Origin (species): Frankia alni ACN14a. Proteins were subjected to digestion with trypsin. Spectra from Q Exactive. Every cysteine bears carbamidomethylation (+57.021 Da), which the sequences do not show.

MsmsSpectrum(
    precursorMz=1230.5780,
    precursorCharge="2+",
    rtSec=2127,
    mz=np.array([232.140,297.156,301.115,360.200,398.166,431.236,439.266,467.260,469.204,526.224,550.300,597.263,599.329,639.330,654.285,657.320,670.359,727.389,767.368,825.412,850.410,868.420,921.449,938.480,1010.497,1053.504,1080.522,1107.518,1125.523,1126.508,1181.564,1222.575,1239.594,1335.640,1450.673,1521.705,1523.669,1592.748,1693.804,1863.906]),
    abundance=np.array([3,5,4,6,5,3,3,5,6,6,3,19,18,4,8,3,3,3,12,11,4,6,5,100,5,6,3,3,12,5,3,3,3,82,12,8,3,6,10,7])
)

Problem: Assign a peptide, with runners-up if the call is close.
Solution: AGGDPAGAGLTAADPGGADPGGGAPAAGAGR
How sure: confident, 99%
Competing matches: -

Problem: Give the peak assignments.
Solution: 232.140 is y(2)+; 297.156 is internal-PAGA; 301.115 is b(4)+; 360.200 is y(4)+; 398.166 is b(5)+; 431.236 is y(5)+; 467.260 is internal-PAGAGL; 469.204 is b(6)+; 526.224 is b(7)+; 597.263 is b(8)+; 599.329 is y(7)+; 654.285 is b(9)+; 670.359 is y(8)+; 727.389 is y(9)+; 767.368 is b(10)+; 850.410 is b(11)-H2O+; 868.420 is b(11)+; 921.449 is b(12)-H2O+; 938.480 is y(12)+; 1010.497 is b(13)+; 1053.504 is y(13)+; 1080.522 is y(27)++; 1107.518 is b(14)-H2O+; 1125.523 is b(14)+; 1181.564 is y(15)+; 1222.575 is b(15)+; 1335.640 is y(17)+; 1450.673 is y(18)+; 1521.705 is y(19)+; 1592.748 is y(20)+; 1693.804 is y(21)+; 1863.906 is y(23)+

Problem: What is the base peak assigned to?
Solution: The annotation at m/z 938.480 is y(12)+, which stands for the last 12 residues (PGGGAPAAGAGR), charge 1+.

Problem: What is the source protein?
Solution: Riboflavin synthase (ribC, Q0RF93), residues 45 to 75.